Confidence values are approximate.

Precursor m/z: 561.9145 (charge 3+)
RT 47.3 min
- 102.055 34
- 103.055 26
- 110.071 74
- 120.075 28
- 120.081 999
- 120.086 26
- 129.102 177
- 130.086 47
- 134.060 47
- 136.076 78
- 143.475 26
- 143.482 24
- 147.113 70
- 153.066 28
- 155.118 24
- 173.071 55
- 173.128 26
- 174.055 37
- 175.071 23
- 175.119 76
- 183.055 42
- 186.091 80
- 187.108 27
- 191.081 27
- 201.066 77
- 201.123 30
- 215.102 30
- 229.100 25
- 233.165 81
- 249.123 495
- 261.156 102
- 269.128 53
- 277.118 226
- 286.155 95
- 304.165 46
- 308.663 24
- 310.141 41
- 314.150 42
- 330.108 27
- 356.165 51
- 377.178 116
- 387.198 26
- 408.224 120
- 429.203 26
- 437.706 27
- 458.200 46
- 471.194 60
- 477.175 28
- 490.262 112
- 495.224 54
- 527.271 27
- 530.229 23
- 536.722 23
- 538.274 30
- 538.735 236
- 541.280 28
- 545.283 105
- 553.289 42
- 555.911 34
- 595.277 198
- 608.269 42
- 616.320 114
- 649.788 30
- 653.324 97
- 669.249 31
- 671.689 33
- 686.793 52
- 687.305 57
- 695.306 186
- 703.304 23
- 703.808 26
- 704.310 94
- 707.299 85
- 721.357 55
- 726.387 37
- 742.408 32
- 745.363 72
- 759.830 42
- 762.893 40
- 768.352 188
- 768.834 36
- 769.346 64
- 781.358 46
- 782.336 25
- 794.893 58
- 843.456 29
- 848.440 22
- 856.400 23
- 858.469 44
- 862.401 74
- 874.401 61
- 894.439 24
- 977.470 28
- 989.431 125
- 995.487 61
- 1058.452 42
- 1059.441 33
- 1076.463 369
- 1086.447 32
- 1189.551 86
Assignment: FEW(diox)LSDEEAHFNK - fairly high
PTMs: dioxidation on W3
Chemical formula: C76H102N18O26
Theoretical neutral mass: 1682.7213 Da
Bonds covered: 12 of 12
Protein match: Mitotic chromosome and X-chromosome-associated protein mix-1 (mix-1, Q09591)
Protein positions: 953-965
Peak annotations:
- E immonium, 102.055
- H immonium, 110.071
- F immonium, 120.081
- y(1)-H2O, 129.102
- y(1)-NH3, 130.086
- y(1), 147.113
- int(LS-CO), 173.128
- int(LS), 201.123
- a(2), 249.123
- y(2), 261.156
- b(2), 277.118
- y(5)++, 308.663
- y(3), 408.224
- y(7)++, 437.706
- b(3)-H2O, 477.175
- y(8)++, 495.224
- y(4)-H2O, 527.271
- y(9)++, 538.735
- y(4), 545.283
- precursor-H2O+++, 555.911
- y(10)++, 595.277
- b(4), 608.269
- y(5), 616.320
- b(5), 695.306
- y(11)++, 704.310
- y(6), 745.363
- y(12)-H2O++, 759.830
- y(12)++, 768.834
- y(7)-H2O, 856.400
- y(7), 874.401
- y(8), 989.431
- y(9)-H2O, 1058.452
- y(9)-NH3, 1059.441
- y(9), 1076.463
- y(10), 1189.551

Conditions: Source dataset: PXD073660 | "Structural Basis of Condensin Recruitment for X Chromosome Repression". The biological source of the sample is Caenorhabditis elegans. Sample details: treatment: BS3 cross-linking; dose: 0.5 mM BS3; extract: in-gel trypsin digest of cross-linked bands. The digestion used trypsin. For these measurements the instrument was Orbitrap Ascend.